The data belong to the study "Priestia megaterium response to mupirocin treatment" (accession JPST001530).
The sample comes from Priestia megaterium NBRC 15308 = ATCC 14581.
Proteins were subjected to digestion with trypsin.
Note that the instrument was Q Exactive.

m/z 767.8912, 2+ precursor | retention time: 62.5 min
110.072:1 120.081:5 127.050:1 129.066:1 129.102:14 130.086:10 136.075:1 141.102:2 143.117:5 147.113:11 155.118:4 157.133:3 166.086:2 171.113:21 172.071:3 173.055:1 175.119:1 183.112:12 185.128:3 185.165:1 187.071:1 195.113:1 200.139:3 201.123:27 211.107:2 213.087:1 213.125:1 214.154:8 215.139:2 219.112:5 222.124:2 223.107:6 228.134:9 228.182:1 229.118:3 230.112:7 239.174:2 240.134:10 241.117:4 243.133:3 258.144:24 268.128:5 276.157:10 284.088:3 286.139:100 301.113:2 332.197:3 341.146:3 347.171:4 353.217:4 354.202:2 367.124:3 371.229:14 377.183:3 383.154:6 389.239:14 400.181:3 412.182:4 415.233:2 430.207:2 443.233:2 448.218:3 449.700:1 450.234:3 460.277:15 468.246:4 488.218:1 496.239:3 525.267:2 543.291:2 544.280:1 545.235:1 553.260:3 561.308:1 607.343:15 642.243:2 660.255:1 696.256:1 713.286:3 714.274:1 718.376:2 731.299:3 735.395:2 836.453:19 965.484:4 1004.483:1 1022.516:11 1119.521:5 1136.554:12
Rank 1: LGDINGETQFALEK, almost certain
Modified residues: none
Chemical formula: C67H107N17O24
Theoretical neutral mass: 1533.7675 Da
Explained intensity: 77%
Backbone bonds with an ion: 12 of 13
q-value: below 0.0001
From protein: Probable manganese-dependent inorganic pyrophosphatase (ppaC, A0A0B6AIG3)
Residues: 39-52
Protein's organism: Priestia megaterium
Measured neutral mass: 1533.768 Da
Assignments:
147.113  y1 +K
276.157  y2 +E
389.239  y3 +L
460.277  y4 +A
607.343  y5 +F
735.395  y6 +Q
836.453  y7 +T
965.484  y8 +E
1022.516  y9 +G
1136.554  y10 +N
171.113  b2 +LG
286.139  b3 +D
129.102  y1-H2O
130.086  y1-NH3
371.229  y3-H2O
718.376  y6-NH3
1119.521  y10-NH3
268.128  b3-H2O
496.239  b5-NH3
553.260  b6-NH3
143.117  a2
258.144  a3
157.133  internal-AL-CO
172.071  internal-NG
173.055  internal-GD
185.128  internal-AL
187.071  internal-GE
200.139  internal-IN-CO
201.123  internal-DI-CO
215.139  internal-LE-CO
219.112  internal-FA
228.134  internal-IN
229.118  internal-DI
230.112  internal-TQ
243.133  internal-LE
301.113  internal-NGE
332.197  internal-FAL
347.171  internal-QFA
377.183  internal-TQF
400.181  internal-GDIN
448.218  internal-TQFA
120.081  immonium F